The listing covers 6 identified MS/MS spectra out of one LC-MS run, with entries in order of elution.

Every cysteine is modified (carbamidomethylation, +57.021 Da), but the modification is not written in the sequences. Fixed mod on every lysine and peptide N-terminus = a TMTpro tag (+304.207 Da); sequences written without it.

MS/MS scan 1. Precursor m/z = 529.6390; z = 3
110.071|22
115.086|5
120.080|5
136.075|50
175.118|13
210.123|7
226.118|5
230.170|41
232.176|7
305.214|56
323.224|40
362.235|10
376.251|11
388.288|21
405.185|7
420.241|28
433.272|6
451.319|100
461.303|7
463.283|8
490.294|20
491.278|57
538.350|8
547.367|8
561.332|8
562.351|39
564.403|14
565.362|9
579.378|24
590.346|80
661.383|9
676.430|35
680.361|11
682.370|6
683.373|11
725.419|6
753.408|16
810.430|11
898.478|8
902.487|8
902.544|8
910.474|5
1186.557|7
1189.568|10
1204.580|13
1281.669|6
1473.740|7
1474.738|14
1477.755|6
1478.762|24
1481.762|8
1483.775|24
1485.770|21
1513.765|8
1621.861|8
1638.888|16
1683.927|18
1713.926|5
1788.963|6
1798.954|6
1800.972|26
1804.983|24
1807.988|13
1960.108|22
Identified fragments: 451.319 [y1], 579.378 [y2], 676.430 [y3], 420.241 [b1], 491.278 [b2], 590.346 [b3], 753.408 [b4], 810.430 [b5], 463.283 [a2], 562.351 [a3], 725.419 [a4], 136.075 [imm Y], 305.214 [tag ion]
Plausible peptides:
* DAVYGTPQK | almost certain, 99%

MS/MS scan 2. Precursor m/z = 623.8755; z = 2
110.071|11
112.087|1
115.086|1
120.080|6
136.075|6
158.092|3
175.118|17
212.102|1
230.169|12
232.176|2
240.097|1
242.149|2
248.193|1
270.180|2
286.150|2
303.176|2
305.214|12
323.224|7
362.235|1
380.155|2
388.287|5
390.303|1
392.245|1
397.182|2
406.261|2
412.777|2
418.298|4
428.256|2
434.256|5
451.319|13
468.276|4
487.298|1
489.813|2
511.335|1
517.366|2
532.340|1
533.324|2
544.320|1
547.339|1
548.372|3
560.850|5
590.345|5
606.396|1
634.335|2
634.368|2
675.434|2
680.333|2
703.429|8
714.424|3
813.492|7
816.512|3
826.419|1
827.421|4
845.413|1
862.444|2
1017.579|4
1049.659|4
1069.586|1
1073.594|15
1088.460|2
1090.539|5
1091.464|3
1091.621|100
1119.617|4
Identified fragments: 175.118 [y1], 303.176 [y2], 544.320 [y4], 714.424 [y6], 813.492 [y7], 434.256 [b1], 533.324 [b2], 590.345 [b3], 703.429 [b4], 816.512 [b5], 158.092 [y1-NH3], 286.150 [y2-NH3], 406.261 [a1], 675.434 [a4], 112.087 [imm R-NH3], 305.214 [tag ion]
Plausible peptides:
* EVGLLQQR | almost certain, 99%

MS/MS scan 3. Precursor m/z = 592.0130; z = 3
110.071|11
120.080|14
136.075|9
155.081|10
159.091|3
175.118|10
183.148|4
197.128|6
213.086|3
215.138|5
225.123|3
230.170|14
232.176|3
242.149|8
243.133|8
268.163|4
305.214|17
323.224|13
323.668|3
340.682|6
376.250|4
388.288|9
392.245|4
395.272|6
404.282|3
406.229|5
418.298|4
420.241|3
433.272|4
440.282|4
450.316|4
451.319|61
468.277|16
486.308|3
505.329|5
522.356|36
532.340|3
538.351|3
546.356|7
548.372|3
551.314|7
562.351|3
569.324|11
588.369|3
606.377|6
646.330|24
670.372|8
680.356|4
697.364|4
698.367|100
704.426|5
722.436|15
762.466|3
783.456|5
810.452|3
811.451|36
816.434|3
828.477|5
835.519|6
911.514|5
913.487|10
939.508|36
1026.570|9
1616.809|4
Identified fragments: 451.319 [y1], 522.356 [y2], 722.436 [y4], 835.519 [y5], 468.277 [b1], 569.324 [b2], 698.367 [b3], 811.451 [b4], 939.508 [b5], 505.329 [y2-NH3], 704.426 [y4-H2O], 551.314 [b2-H2O], 680.356 [b3-H2O], 440.282 [a1], 670.372 [a3], 783.456 [a4], 911.514 [a5], 215.138 [internal-EL-CO], 225.123 [internal-EL-H2O], 242.149 [internal-LQ], 243.133 [internal-EL], 136.075 [imm Y], 305.214 [tag ion]
Plausible peptides:
* YTELQLEAAK | almost certain, 99%

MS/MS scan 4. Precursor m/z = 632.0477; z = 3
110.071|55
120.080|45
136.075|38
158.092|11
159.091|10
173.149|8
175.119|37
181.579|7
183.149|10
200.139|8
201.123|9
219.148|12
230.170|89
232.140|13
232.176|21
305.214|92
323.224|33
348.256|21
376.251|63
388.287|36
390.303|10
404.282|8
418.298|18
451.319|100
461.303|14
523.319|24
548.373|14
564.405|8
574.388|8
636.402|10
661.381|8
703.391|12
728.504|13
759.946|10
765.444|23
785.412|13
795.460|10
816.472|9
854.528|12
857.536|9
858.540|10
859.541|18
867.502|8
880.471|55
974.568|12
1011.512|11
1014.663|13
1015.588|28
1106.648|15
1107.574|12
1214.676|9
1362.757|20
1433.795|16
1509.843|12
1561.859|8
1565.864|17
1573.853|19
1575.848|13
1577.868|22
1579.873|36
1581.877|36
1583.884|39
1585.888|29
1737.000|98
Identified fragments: 451.319 [y1], 1014.663 [y3], 759.946 [y7 2+], 376.251 [b1], 523.319 [b2], 636.402 [b3], 765.444 [b4], 880.471 [b5], 1011.512 [b6], 348.256 [a1], 120.080 [imm F], 305.214 [tag ion]
Plausible peptides:
* AFLEDMKK | almost certain, 99%

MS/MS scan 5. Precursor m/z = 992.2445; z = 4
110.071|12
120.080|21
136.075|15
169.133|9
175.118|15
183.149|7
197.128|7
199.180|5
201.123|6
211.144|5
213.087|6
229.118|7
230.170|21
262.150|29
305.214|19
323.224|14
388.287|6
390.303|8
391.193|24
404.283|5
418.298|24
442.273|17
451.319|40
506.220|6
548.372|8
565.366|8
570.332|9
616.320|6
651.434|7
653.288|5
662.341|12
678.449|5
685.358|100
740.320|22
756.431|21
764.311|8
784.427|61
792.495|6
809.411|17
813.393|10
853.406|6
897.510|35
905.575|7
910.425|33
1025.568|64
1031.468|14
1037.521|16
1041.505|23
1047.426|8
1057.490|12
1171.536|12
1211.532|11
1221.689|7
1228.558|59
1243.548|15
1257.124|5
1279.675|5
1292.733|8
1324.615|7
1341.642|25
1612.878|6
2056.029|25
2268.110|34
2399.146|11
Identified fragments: 175.118 [y1], 262.150 [y2], 391.193 [y3], 506.220 [y4], 653.288 [y5], 740.320 [y6], 853.406 [y7], 910.425 [y8], 1057.490 [y9], 1171.536 [y10], 1228.558 [y11], 1341.642 [y12], 442.273 [b1], 570.332 [b2], 685.358 [b3], 784.427 [b4], 897.510 [b5], 1025.568 [b6], 1221.689 [b8], 1292.733 [b9], 2056.029 [b16], 2268.110 [b18], 2399.146 [b19], 1211.532 [y11-NH3], 1324.615 [y12-NH3], 756.431 [a4], 169.133 [internal-PV-CO], 197.128 [internal-PV], 201.123 [internal-LS], 213.087 [internal-DP], 110.071 [imm H], 120.080 [imm F], 305.214 [tag ion]
Plausible peptides:
* HQDVLQPVAGPGHWNDPDMLLIGNFGLSFDESR | almost certain, 99%

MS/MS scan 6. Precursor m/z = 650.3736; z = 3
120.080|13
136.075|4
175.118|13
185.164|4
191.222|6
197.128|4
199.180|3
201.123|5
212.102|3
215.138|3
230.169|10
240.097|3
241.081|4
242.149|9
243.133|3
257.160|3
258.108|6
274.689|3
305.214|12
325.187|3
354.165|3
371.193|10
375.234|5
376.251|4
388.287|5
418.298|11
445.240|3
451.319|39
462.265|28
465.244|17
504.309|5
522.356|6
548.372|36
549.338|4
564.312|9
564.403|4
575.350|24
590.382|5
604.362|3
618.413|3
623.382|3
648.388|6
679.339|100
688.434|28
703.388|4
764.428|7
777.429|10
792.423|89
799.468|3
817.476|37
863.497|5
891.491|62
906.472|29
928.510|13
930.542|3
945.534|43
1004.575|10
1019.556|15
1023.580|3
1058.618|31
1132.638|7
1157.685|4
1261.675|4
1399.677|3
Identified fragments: 175.118 [y1], 375.234 [y3], 462.265 [y4], 575.350 [y5], 688.434 [y6], 817.476 [y7], 945.534 [y8], 1058.618 [y9], 1157.685 [y10], 465.244 [b1], 564.312 [b2], 679.339 [b3], 792.423 [b4], 891.491 [b5], 1004.575 [b6], 1132.638 [b7], 1261.675 [b8], 257.160 [y2-NH3], 445.240 [y4-NH3], 799.468 [y7-H2O], 928.510 [y8-NH3], 764.428 [a4], 863.497 [a5], 201.123 [internal-IS], 215.138 [internal-EL-CO], 240.097 [internal-QE-H2O], 242.149 [internal-IQ], 243.133 [internal-EL], 258.108 [internal-QE], 371.193 [internal-IQE], 305.214 [tag ion]
Plausible peptides:
* CVDLVIQELISTVR | almost certain, 99%

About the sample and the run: Sampled organism(s): Mus musculus. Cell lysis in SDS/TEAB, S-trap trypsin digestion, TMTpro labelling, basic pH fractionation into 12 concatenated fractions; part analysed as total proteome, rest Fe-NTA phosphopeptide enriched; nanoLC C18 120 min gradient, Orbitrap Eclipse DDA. Enzyme used for proteolysis: trypsin.